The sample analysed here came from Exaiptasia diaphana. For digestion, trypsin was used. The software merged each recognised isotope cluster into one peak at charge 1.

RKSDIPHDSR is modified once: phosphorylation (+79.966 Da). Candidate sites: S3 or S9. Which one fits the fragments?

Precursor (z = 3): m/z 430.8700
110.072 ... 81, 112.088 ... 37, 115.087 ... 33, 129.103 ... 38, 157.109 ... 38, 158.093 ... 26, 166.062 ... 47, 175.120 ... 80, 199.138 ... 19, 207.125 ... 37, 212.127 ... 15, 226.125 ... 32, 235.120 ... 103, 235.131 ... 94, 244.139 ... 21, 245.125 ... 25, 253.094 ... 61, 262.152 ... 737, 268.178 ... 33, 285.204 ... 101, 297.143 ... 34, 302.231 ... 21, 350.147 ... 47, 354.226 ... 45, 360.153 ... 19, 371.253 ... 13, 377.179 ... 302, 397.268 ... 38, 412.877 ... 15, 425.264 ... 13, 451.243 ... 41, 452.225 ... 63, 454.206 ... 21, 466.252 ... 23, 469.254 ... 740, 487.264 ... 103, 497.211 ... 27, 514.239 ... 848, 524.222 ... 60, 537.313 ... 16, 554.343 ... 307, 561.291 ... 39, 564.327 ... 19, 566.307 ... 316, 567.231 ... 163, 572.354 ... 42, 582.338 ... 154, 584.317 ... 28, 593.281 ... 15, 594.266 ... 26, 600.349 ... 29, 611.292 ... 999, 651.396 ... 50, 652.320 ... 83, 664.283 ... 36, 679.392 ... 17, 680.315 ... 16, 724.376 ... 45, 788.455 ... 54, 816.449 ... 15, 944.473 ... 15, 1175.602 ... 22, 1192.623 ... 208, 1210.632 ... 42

The assignment to S3 agrees with y2 at 262.152, y4 at 514.239 and y5 at 611.292, while the assignment to S9 does not. Site = S3; peptide = RKS[Phospho]DIPHDSR.

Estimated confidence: confident
Peaks accounted for:
immonium H	110.072
immonium R-NH3	112.088
y1-H2O	157.109
y1-NH3	158.093
y1	175.120
internal-PH-CO	207.125
internal-PH	235.120
b4-H3PO4^2	235.131
y2-H2O	244.139
y2-NH3	245.125
internal-HD	253.094
y2	262.152
b2-NH3	268.178
b2	285.204
y5-H2O^2	297.143
internal-PHD	350.147
b3-H3PO4	354.226
y3-NH3	360.153
y3	377.179
b4-H3PO4	469.254
y4-NH3	497.211
y4	514.239
b4	567.231
b5-H3PO4	582.338
y5-H2O	593.281
y5-NH3	594.266
y5	611.292
a5	652.320
b6-H3PO4	679.392
b5	680.315
y6	724.376
b7-H3PO4	816.449